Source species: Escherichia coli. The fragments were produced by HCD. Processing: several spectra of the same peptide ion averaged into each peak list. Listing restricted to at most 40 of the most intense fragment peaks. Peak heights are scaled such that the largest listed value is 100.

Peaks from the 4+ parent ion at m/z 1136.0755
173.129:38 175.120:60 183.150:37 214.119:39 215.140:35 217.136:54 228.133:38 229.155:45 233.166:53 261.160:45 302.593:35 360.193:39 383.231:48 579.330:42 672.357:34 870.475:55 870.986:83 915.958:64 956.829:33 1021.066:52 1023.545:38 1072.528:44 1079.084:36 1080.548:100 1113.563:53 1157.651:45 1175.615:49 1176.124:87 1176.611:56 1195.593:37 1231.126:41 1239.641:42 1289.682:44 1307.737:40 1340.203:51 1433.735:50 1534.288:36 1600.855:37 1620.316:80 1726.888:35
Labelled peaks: 1176.124: y22++ iso1, 870.986: y16++ iso1, 175.120: y1+, 1176.611: y22++ iso2, 870.475: y16++, 233.166: a2+, 1021.066: y19++, 1433.735: y27++, 1175.615: y22++, 1157.651: y10+, 261.160: b2+, 1239.641: y23++, 579.330: y10++, 1231.126: y23-NH3++, 672.357: y12++
Sequence: LFADEGLN(deam)VMLVGDSLGMTVQGHDSTLPVTVADIAYHTAAVRR
Estimated probability: 60%